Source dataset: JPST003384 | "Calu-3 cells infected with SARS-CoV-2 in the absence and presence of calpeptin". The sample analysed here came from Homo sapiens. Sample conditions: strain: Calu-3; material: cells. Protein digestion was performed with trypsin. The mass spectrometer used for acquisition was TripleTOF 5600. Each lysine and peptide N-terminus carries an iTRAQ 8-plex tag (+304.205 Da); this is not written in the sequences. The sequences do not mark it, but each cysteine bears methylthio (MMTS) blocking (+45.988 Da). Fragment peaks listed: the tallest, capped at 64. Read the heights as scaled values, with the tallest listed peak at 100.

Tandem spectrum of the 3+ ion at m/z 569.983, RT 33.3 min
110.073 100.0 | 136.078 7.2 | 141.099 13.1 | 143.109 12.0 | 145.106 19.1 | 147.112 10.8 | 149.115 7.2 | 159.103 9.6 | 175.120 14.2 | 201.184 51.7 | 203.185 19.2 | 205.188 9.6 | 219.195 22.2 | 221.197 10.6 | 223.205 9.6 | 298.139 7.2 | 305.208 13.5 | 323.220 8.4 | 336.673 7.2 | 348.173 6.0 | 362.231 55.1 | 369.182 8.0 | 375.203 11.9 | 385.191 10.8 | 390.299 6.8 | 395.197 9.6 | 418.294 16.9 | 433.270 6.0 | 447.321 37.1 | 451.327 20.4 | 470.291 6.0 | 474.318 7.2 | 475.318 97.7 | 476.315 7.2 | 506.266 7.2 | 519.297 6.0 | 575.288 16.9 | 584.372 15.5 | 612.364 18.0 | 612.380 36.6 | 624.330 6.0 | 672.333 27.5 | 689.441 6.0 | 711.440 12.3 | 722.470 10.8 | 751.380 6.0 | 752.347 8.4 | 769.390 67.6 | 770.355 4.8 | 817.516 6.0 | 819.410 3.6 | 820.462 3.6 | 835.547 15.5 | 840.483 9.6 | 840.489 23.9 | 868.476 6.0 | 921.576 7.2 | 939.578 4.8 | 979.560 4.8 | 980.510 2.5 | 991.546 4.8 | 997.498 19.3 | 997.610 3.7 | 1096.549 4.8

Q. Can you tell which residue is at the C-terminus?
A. Arginine, i.e. R.

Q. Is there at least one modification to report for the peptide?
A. No modifications to list.

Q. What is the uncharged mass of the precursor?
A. The calculation (m/z − 1.00728) × 3 returns 1706.927 Da.

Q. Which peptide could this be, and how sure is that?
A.
* GIHVEVPPAEAER: very strong, 99%

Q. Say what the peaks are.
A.
175.120,y1
375.203,y3
575.288,y5
672.333,y6
336.673,y6^2
769.390,y7
385.191,y7^2
997.498,y9
1096.549,y10
362.231,b1
475.318,b2
612.380,b3
711.440,b4
840.489,b5
470.291,b6^2
751.380,y7-18
752.347,y7-17
447.321,a2
584.372,a3
298.139,internal-PAE
395.197,internal-PPAE
110.073,immonium H

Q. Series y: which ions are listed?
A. y1, y3, y5, y6, y7, y9 and y10.

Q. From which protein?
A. Electron transfer flavoprotein subunit beta (ETFB, P38117), residues 86 to 98.